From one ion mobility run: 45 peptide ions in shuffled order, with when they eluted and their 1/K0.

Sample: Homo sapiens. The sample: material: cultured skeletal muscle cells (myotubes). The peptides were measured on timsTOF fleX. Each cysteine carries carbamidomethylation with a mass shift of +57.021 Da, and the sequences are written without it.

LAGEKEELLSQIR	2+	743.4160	22.2	0.947
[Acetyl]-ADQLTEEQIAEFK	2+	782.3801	37.9	0.965
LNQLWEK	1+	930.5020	18.1	1.275
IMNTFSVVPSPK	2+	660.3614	31.0	0.890
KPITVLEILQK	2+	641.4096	32.3	0.871
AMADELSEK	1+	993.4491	12.4	1.274
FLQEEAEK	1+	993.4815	11.3	1.275
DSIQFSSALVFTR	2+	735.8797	42.3	0.916
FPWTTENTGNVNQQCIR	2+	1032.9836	27.7	1.054
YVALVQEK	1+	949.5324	15.7	1.271
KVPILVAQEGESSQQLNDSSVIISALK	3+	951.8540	41.6	0.950
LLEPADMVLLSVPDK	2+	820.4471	52.6	0.979
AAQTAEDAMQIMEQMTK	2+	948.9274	42.2	1.031
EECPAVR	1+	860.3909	2.5	1.197
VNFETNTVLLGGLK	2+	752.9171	38.4	0.932
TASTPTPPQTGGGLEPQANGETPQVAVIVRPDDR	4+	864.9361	31.0	0.974
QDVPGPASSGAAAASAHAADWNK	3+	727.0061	20.4	0.956
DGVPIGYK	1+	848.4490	17.3	1.207
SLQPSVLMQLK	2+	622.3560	33.7	0.859
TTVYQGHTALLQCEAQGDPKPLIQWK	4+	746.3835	31.0	0.920
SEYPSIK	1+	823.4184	12.5	1.206
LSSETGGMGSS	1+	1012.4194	10.8	1.272
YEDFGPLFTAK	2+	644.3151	34.6	0.875
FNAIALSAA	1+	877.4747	33.1	1.246
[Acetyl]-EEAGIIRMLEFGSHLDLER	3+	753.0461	60.7	0.929
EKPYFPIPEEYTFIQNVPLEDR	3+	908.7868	48.8	0.931
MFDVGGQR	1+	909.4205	16.2	1.259
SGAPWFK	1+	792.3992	20.3	1.174
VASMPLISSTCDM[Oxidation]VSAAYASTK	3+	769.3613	35.7	0.915
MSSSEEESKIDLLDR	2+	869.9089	22.5	1.006
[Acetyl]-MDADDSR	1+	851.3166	10.4	1.208
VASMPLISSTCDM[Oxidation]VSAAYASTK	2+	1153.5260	35.7	1.135
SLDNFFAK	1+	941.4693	27.7	1.267
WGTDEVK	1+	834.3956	11.9	1.209
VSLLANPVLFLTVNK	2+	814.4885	55.5	0.981
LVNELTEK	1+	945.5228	13.7	1.275
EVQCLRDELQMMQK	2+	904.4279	26.4	1.034
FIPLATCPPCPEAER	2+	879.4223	29.8	1.006
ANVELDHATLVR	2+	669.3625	18.6	0.907
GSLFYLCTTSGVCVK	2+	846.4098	35.7	1.023
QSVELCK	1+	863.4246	9.4	1.235
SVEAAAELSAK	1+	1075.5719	14.4	1.276
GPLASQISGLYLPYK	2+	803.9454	39.8	0.976
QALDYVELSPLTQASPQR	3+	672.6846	37.6	0.886
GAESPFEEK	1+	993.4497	12.2	1.271